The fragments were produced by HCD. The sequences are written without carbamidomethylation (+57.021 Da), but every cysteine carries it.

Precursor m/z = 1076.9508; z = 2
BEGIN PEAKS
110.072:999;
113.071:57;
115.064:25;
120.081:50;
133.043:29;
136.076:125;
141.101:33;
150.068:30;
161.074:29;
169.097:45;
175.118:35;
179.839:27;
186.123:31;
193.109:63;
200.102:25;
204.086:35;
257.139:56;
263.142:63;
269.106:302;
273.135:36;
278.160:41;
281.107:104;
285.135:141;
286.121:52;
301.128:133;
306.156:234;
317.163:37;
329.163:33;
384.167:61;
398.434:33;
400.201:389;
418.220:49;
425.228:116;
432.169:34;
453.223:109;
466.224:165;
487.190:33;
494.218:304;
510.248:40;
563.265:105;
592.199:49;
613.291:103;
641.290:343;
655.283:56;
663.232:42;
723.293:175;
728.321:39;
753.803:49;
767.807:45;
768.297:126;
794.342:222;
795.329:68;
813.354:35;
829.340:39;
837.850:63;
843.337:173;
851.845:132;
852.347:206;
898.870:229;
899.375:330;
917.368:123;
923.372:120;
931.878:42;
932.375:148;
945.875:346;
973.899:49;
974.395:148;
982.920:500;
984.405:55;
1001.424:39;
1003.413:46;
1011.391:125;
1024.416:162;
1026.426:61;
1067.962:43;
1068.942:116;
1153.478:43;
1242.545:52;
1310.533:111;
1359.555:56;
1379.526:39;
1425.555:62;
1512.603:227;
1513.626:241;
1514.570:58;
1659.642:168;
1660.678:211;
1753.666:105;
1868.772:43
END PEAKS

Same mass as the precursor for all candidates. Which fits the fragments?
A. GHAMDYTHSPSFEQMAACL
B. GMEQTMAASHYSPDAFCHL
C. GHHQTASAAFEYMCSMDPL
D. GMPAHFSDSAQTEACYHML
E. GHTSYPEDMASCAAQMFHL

Answer: D, GMPAHFSDSAQTEACYHML.

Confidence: 99%
Marked peaks: 110.072 [immonium H], 120.081 [immonium F], 133.043 [immonium C(cam)], 136.076 [immonium Y], 141.101 [PA-CO internal], 161.074 [a2], 169.097 [PA internal], 200.102 [AQ internal], 257.139 [HF-CO internal], 263.142 [y2], 269.106 [HM internal], 273.135 [YH-CO internal], 285.135 [HF internal], 286.121 [b3], 301.128 [YH internal], 306.156 [PAH internal], 400.201 [y3], 432.169 [YHM internal], 453.223 [PAHF internal], 466.224 [a5], 487.190 [HFSD internal], 494.218 [b5], 563.265 [y4], 592.199 [CYHM internal], 613.291 [a6], 641.290 [b6], 655.283 [PAHFSD internal], 723.293 [y5], 728.321 [b7], 794.342 [y6], 843.337 [b8], 898.870 [y15++], 899.375 [y15++ 13C], 923.372 [y7], 945.875 [b17++], 973.899 [y17-H2O++], 974.395 [y17-NH3++], 982.920 [y17++], 1001.424 [b10], 1011.391 [b18++], 1024.416 [y8], 1067.962 [precursor-H2O++], 1310.533 [y11], 1359.555 [b13], 1425.555 [y12], 1512.603 [y13], 1753.666 [b16]